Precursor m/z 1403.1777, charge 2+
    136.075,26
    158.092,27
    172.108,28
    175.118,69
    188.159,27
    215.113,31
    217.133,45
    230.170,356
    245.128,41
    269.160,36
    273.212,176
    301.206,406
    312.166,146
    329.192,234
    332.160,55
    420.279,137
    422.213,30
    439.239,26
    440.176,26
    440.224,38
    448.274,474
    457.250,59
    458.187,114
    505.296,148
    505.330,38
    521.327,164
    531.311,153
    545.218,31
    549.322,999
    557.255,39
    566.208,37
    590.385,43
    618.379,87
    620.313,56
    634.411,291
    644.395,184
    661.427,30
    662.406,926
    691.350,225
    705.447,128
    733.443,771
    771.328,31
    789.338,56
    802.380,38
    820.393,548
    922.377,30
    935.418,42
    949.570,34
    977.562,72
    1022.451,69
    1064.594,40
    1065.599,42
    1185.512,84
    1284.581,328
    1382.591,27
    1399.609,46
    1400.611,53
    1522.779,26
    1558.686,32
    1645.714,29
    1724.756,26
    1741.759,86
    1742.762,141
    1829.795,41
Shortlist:
* [TMT6plex]-AFTLAPFSPSSADVYSDEAYQPGR, 99%
Modifications: a TMT 6/10/11-plex tag on the N-terminus; Explained intensity: 91%
Ions assigned:
    136.075,26 (Y immonium)
    158.092,27 (y1-17)
    172.108,28 (?)
    175.118,69 (y1)
    188.159,27 (?)
    215.113,31 (y2-17)
    217.133,45 (int PF-28)
    230.170,356 (tag ion)
    245.128,41 (int PF)
    269.160,36 (?)
    273.212,176 (a1)
    301.206,406 (b1)
    312.166,146 (y3-17)
    329.192,234 (y3)
    332.160,55 (int PFS)
    420.279,137 (a2)
    422.213,30 (?)
    439.239,26 (y4-18)
    440.176,26 (?)
    440.224,38 (y4-17)
    448.274,474 (b2)
    457.250,59 (y4)
    458.187,114 (int PSSAD)
    505.296,148 (?)
    505.330,38 (?)
    521.327,164 (a3)
    531.311,153 (b3-18)
    545.218,31 (?)
    549.322,999 (b3)
    557.255,39 (int PSSADV)
    566.208,37 (?)
    590.385,43 (?)
    618.379,87 (?)
    620.313,56 (y5)
    634.411,291 (a4)
    644.395,184 (b4-18)
    661.427,30 (?)
    662.406,926 (b4)
    691.350,225 (y6)
    705.447,128 (a5)
    733.443,771 (b5)
    771.328,31 (?)
    789.338,56 (?)
    802.380,38 (y7-18)
    820.393,548 (y7)
    922.377,30 (?)
    935.418,42 (y8)
    949.570,34 (a7)
    977.562,72 (b7)
    1022.451,69 (y9)
    1064.594,40 (b8)
    1065.599,42 (b8 isotope)
    1185.512,84 (y10)
    1284.581,328 (y11)
    1382.591,27 (y12-17)
    1399.609,46 (y12)
    1400.611,53 (y12 isotope)
    1522.779,26 (?)
    1558.686,32 (?)
    1645.714,29 (?)
    1724.756,26 (?)
    1741.759,86 (y16)
    1742.762,141 (y16 isotope)
    1829.795,41 (?)

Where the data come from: The sample is from Drosophila melanogaster. Sample conditions: run type: fraction series; strain: w1118; material: thorax (skeletal muscle), male; mixed conditions: age 1 week and 8 weeks; fraction: 2. Proteins were digested with trypsin. Recorded with HCD fragmentation (instrument: Orbitrap Fusion).